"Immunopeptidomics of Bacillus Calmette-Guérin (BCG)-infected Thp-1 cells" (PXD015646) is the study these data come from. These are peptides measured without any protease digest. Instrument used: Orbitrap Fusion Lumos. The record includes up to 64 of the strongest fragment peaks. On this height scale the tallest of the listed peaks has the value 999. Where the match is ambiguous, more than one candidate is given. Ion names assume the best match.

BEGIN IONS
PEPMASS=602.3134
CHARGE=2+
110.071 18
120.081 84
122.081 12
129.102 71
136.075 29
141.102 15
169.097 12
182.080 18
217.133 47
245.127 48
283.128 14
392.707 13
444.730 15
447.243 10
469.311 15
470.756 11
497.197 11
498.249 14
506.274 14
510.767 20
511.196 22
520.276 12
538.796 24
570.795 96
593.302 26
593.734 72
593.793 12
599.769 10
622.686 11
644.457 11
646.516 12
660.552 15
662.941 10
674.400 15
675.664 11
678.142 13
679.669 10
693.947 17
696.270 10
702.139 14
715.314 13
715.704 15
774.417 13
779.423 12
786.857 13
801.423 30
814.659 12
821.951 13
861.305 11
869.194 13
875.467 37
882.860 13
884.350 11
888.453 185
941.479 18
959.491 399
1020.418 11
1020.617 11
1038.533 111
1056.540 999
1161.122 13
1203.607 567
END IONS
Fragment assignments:
182.080	y1
283.128	y2
498.249	y4
801.423	y6
888.453	y7
444.730	y7^2+
959.491	y8
1056.540	y9
245.127	b2
941.479	y8-H2O
1038.533	y9-H2O
217.133	a2
593.302	precursor-H2O^2+
593.793	precursor-NH3^2+
1203.607	precursor
141.102	int(PA-CO)
169.097	int(PA)
120.081	Imm-F
136.075	Imm-Y
Best match: FPASFRKSTY
How sure: firm
Formula: C57H82N14O15
Calculated mass: 1202.6084 Da
Bond coverage: 7 of 9
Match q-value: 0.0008
Protein match: Zinc finger protein 512 (ZNF512, Q96ME7)
Residues: 67-76